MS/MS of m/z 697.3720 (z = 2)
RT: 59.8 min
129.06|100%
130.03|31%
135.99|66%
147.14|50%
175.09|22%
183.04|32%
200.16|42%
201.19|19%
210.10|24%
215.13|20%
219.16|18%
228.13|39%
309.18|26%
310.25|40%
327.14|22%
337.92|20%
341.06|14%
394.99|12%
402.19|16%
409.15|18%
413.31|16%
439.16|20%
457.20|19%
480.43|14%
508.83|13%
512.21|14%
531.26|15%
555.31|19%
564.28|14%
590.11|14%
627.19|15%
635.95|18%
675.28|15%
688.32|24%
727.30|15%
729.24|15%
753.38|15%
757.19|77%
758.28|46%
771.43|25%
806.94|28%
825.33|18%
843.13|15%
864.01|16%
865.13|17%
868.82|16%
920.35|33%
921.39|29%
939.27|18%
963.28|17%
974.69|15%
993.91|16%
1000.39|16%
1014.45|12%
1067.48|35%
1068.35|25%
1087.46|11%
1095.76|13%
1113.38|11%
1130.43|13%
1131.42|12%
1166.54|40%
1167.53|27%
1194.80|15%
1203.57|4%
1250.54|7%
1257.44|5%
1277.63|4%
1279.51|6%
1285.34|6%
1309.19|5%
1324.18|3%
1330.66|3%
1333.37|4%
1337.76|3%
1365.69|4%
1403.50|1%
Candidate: QVVFYPEEGVVK
Probability correct: 99%
Also possible: none close
PTMs: none | Precursor mass error: +0.4 ppm | Explained intensity: 49% | Bond coverage: 7 of 11 | Measured neutral mass: 1392.729 Da
Ion assignments: 147.14 y1, 402.19 y4, 531.26 y5, 757.19 y7, 920.35 y8, 1067.48 y9, 1166.54 y10, 228.13 b2, 327.14 b3, 129.06 y1-H2O, 210.10 b2-H2O, 309.18 b3-H2O, 310.25 b3-NH3, 457.20 b4-NH3, 1130.43 b10-H2O, 200.16 a2, 688.32 precursor-H2O++, 135.99 imm Y, 758.28 y7 isotope, 1068.35 y9 isotope, 1167.53 y10 isotope

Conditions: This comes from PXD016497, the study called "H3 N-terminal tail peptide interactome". The sample comes from Xenopus laevis. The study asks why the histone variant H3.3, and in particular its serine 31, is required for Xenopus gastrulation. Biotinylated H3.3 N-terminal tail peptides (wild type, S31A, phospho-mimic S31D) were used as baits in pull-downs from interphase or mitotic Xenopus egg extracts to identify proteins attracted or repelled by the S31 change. Experimental condition: material: egg extract; extract: biotinylated H3.3 N-terminal tail peptide pull-down, streptavidin beads. Enzyme: trypsin. The measurements used Orbitrap Fusion as the mass spectrometer and HCD for fragmentation. Fragment masses are of low resolution, good to about 0.5 m/z.